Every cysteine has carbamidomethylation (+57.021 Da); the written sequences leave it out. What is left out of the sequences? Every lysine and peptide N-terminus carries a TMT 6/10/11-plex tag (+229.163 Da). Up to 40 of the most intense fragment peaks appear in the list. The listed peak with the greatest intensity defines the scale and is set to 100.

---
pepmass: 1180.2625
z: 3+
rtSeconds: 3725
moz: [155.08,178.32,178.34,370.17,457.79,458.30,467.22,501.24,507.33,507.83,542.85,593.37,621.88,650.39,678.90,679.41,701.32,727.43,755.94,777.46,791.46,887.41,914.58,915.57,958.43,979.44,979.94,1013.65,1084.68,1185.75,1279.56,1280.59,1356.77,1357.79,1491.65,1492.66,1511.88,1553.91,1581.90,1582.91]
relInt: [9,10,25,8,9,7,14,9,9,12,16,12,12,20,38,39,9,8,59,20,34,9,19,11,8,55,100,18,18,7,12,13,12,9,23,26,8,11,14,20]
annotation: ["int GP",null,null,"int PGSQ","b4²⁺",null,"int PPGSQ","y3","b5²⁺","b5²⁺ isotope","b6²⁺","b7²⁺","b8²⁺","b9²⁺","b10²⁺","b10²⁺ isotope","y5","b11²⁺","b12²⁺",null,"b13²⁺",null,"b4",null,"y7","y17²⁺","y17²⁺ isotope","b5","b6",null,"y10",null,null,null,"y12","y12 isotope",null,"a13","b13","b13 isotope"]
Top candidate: KQAQVATGGGPGAPPGSQPDYSAAWAEYYR
Reliability: 0.99
Modified residues: only the fixed ones; Calculated mass: 3537.7683 Da; Precursor error: -0.7 ppm; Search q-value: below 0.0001; Protein: Far upstream element-binding protein 2 (KHSRP, Q92945); Species: Homo sapiens; Precursor neutral mass: 3537.766 Da

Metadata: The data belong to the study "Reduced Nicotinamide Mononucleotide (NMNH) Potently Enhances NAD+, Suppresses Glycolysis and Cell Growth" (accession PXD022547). Sampled organism(s): Homo sapiens. Recorded for this sample: material: cultured cells. Digestion of the proteins employed trypsin. Tandem mass spectra were obtained on Orbitrap Fusion Lumos by means of HCD fragmentation.